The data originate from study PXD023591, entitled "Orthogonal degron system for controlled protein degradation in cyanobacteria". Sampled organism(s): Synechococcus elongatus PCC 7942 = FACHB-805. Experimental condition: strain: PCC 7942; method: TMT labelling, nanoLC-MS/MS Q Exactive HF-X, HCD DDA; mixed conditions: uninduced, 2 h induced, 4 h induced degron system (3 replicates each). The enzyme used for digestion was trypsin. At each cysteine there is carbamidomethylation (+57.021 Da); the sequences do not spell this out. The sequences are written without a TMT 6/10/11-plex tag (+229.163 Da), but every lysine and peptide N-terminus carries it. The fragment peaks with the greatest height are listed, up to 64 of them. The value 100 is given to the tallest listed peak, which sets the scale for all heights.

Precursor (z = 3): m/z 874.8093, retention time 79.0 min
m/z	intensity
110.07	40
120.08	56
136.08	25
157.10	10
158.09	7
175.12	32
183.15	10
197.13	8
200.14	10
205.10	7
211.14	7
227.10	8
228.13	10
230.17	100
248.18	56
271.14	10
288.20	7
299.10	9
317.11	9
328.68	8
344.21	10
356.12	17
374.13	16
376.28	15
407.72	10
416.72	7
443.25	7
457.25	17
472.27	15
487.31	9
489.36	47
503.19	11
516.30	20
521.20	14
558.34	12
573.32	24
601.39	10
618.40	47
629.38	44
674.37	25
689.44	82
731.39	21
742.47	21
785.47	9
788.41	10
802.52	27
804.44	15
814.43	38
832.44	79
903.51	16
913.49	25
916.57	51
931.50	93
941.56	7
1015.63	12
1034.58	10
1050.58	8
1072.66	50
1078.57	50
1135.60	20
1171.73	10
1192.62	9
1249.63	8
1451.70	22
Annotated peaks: {"120.08": "imm. F", "157.10": "VG internal", "200.14": "NL-CO internal", "205.10": "FG internal", "228.13": "NL internal", "230.17": "cleaved tag", "271.14": "GVN internal", "317.11": "GGSD internal", "344.21": "b(1)", "472.27": "b(2)", "487.31": "EK internal", "489.36": "y(2)", "558.34": "AEK internal", "573.32": "b(3)", "618.40": "y(3)", "674.37": "b(4)", "689.44": "y(4)", "731.39": "b(5)", "802.52": "y(5)", "804.44": "a(6)", "814.43": "b(6)-H2O", "832.44": "b(6)", "903.51": "a(7)", "913.49": "b(7)-H2O", "916.57": "y(6)", "931.50": "b(7)", "1015.63": "y(7)", "1050.58": "a(8)", "1072.66": "y(8)", "1078.57": "b(8)", "1135.60": "b(9)", "1171.73": "y(9)", "1192.62": "b(10)", "1249.63": "b(11)", "1451.70": "b(13)"}
Best hit: NQTTGTVFGGGSDVGVNLAEKL
Confidence: near certain
Calculated mass: 2621.4066 Da; Precursor mass error: -0.2 ppm; Share of listed intensity explained: 69%; Bonds covered: 19 of 21; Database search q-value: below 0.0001; Residues the ladder does not order: S12-D13, K21-L22